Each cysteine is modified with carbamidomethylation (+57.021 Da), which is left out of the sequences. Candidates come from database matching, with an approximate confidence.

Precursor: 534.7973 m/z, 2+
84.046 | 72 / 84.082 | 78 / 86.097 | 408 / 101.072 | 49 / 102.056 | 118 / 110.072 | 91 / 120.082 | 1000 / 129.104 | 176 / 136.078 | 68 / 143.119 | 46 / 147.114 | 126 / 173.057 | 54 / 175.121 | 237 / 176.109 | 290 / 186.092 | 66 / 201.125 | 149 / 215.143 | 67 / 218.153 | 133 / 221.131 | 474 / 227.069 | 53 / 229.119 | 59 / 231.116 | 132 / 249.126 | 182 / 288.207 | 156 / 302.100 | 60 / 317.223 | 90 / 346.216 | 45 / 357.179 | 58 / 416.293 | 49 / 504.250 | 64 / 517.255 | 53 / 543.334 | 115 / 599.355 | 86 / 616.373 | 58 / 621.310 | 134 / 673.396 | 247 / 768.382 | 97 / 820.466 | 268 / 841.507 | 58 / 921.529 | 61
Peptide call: FTFGAEVVAK
Certainty: very high, 99%
Modified residues: none
Monoisotopic mass: 1067.5651 Da
Intensity explained: 60%
Cleavages seen: 7 of 9
Specificity: one end was not made by the enzyme
Order not shown by the fragments: F1-T2, A5-E6
Ions assigned:
84.046 Imm-E-H2O
84.082 Imm-K-NH3
102.056 Imm-E
120.082 Imm-F
129.104 y1-H2O
147.114 y1
201.125 y2-NH3
218.153 y2
221.131 a2
229.119 int EV
231.116 b2-H2O
249.126 b2
317.223 y3
357.179 int GAEV
416.293 y4
616.373 y6
673.396 y7
820.466 y8

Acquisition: Origin (species): Homo sapiens. Sample conditions: strain: HK-2; material: cells. The sample was digested using trypsin. The instrument in this experiment was Q Exactive; ions were fragmented by HCD.